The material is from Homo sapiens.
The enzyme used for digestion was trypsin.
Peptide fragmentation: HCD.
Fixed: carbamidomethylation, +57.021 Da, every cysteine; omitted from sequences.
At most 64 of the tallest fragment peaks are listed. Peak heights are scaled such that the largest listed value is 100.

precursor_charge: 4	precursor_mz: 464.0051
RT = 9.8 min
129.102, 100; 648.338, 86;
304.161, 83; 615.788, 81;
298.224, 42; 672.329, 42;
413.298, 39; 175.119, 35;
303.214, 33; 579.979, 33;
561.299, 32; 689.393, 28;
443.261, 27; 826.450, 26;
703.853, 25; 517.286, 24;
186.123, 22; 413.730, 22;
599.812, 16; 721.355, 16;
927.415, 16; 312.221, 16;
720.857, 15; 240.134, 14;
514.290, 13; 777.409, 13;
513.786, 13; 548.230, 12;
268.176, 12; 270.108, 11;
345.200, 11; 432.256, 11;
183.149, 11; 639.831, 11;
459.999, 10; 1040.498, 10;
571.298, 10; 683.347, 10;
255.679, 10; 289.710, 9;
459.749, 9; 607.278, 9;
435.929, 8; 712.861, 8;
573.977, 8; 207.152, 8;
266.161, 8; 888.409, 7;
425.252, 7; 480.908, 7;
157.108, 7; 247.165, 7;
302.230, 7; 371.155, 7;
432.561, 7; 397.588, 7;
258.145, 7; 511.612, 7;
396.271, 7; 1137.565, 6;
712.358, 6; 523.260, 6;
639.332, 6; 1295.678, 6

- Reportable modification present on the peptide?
  The answer is no.

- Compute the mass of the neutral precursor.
  1851.991 Da [(m/z − 1.00728) × 4].

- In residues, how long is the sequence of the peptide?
  The peptide has 15 residues.

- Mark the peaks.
  304.16: y2; 615.79: y10^2+; 672.33: y11^2+; 413.30: b3; 175.12: y1; 303.21: b5-H2O^2+; 517.29: b13^3+; 721.36: y12^2+ M+1; 312.22: b5^2+; 720.86: y12^2+; 548.23: y4; 268.18: b2-NH3; 460.00: precursor-NH3^4+ M+1; 255.68: b4^2+; 459.75: precursor-NH3^4+; 607.28: y10-NH3^2+; 435.93: b11^3+; 207.15: b3^2+; 888.41: y7; 480.91: y12^3+; 157.11: y1-H2O; 247.17: b4-NH3^2+; 397.59: b10^3+; 396.27: b3-NH3

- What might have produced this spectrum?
  RKKPLGERPKDEDER (99%)

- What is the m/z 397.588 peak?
  The peak at m/z 397.588 is assigned to b10^3+, which represents the first 10 residues (RKKPLGERPK), charge 3+.